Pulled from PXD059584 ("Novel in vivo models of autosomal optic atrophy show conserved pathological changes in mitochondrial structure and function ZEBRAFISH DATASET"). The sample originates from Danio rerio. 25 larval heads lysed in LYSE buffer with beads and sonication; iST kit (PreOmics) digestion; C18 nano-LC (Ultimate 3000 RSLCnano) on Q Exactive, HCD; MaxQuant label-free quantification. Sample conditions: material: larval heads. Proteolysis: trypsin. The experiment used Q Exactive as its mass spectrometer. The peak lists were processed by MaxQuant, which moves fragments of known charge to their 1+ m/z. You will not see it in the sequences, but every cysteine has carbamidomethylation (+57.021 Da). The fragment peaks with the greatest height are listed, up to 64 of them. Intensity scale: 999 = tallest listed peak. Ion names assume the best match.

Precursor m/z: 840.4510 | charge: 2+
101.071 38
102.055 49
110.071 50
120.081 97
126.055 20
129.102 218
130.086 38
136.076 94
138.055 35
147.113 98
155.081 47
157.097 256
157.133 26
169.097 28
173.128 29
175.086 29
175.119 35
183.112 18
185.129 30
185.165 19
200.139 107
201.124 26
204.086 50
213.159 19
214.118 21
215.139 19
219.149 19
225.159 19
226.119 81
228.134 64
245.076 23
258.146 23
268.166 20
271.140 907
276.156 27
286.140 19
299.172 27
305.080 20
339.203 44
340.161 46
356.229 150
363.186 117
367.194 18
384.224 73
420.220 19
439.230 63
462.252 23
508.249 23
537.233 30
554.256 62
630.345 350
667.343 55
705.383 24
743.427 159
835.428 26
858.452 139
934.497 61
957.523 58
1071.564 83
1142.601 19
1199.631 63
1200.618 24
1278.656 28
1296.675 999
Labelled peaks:
ion	m/z
y1+ +K	147.113
y2+ +E	276.156
y3+ +S	363.186
y4+ +V	462.252
y6+ +PA	630.345
y7+ +L	743.427
y8+ +D	858.452
y9+ +V	957.523
y10+ +N	1071.564
y11+ +A	1142.601
y12+ +G	1199.631
y13+ +P	1296.675
y14++ +L	705.383
b2+ +GV	157.097
b3+ +N	271.140
b4+ +L	384.224
y1-NH3+	130.086
y2-H2O+	258.146
y13-H2O+	1278.656
b4-NH3+	367.194
a2+	129.102
a4+	356.229
internal PG	155.081
internal PA	169.097
internal NL-CO	200.139
internal VN	214.118
internal PGA	226.119
internal NL	228.134
internal LPG	268.166
internal LPGA	339.203
internal PGAN	340.161
internal PGANV	439.230
internal PGANVD	554.256
imm. E	102.055
What it could be:
* GVNLPGANVDLPAVSEK (0.99)
Modifications: none | Chemical formula: C73H122N20O25 | Calculated monoisotopic mass: 1678.8890 Da | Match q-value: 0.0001 | From protein: Pyruvate kinase (pkmb, A0A8M2BA79) | Location: 263-279 | Taxon: Danio rerio | Observed mass: 1678.887 Da | Order not shown by the fragments: G1-V2, P12-A13